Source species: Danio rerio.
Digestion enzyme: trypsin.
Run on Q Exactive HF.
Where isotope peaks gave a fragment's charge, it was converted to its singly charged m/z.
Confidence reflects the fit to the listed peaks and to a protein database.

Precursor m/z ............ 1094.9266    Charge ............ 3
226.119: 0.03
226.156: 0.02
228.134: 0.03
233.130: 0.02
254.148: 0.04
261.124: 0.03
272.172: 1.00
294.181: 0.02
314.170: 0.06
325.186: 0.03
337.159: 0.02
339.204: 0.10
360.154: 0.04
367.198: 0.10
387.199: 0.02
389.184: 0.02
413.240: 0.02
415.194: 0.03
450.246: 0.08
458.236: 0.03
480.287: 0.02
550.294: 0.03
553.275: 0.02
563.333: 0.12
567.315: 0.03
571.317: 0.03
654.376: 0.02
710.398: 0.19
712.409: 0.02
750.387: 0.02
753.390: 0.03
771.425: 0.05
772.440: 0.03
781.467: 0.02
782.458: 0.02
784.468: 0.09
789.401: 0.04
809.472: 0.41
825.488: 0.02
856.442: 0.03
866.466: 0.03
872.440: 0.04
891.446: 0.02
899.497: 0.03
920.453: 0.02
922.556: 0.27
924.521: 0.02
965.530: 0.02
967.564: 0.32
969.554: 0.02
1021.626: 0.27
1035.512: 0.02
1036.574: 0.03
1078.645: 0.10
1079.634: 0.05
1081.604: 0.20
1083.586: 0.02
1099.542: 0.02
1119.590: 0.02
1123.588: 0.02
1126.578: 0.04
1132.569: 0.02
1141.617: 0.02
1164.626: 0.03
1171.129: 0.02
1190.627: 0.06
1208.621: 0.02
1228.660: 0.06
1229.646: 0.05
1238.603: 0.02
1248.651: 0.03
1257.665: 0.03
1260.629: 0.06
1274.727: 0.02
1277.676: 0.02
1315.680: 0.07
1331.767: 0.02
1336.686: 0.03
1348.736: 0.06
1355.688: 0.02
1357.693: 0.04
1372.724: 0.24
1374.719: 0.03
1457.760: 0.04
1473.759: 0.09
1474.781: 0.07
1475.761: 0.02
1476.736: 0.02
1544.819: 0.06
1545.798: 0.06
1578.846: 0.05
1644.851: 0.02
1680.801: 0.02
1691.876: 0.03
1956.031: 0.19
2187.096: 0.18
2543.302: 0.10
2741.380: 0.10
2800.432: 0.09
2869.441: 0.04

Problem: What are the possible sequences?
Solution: AGHALLFVIVGPVGPYFATGSFNPVSLLADPR
Match confidence: very high

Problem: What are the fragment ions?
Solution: 233.130 (internal PY-CO), 254.148 (internal VGP), 261.124 (internal PY), 272.172 (y2), 337.159 (b4), 387.199 (y3), 413.240 (internal LLAD), 450.246 (b5), 458.236 (y4), 563.333 (b6), 571.317 (y5), 710.398 (b7), 771.425 (y7), 781.467 (a8), 809.472 (b8), 922.556 (b9), 967.564 (y9), 1021.626 (b10), 1078.645 (b11), 1081.604 (y10), 1228.660 (y11), 1315.680 (y12), 1331.767 (b14), 1355.688 (y13-NH3), 1372.724 (y13), 1473.759 (y14), 1544.819 (y15), 1545.798 (b31-H2O 2+), 1691.876 (y16), 2187.096 (y21-H2O)

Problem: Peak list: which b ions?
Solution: b4, b5, b6, b7, b8, b9, b10, b11 and b14.

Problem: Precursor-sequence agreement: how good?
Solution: That is an error of -0.6 ppm, since the calculated m/z is 1094.9273.